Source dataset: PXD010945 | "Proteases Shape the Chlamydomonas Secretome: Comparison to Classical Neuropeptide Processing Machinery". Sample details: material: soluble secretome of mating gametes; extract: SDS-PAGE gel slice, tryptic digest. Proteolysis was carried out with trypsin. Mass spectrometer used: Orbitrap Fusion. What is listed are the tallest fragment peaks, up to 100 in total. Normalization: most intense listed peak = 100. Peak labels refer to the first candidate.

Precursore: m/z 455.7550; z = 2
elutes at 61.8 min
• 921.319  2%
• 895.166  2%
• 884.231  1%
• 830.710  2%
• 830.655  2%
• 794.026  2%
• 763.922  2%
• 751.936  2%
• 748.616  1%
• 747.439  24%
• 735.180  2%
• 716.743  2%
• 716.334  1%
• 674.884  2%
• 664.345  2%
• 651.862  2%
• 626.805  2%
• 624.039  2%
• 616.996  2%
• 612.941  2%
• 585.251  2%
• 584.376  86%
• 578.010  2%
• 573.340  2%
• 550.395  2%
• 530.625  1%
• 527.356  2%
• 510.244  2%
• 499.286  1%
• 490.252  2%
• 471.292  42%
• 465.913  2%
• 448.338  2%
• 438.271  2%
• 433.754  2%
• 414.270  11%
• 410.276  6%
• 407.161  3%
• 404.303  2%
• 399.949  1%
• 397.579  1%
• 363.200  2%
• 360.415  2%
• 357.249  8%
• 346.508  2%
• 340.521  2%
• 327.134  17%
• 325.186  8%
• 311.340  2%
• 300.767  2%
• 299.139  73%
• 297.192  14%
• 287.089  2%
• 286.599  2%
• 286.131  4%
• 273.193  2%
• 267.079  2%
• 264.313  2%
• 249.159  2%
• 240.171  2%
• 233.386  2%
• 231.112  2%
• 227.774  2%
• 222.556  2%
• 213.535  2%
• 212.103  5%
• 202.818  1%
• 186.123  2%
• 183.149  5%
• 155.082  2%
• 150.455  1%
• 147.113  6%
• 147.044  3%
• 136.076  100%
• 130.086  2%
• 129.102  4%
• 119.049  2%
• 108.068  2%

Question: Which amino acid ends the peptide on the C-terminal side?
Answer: K = lysine.

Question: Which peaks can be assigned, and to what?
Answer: y1-H2O (129.102) | y1-NH3 (130.086) | Y immonium (136.076) | y1 (147.113) | int(GP) (155.082) | int(GGP) (212.103) | a2 (299.139) | int(IGGP) (325.186) | b2 (327.134) | y3 (357.249) | y4 (414.270) | y5 (471.292) | y6 (584.376) | y7 (747.439)

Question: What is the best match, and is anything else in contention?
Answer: YYIGGPIK [99%]

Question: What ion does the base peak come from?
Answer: m/z 136.076 is due to Y immonium, that is, the immonium ion of tyrosine.

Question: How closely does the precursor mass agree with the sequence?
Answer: The calculated m/z equals 455.7553; accordingly, the error equals -0.6 ppm.

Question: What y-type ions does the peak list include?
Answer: y1, y3, y4, y5, y6 and y7.

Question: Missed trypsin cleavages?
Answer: No site was missed.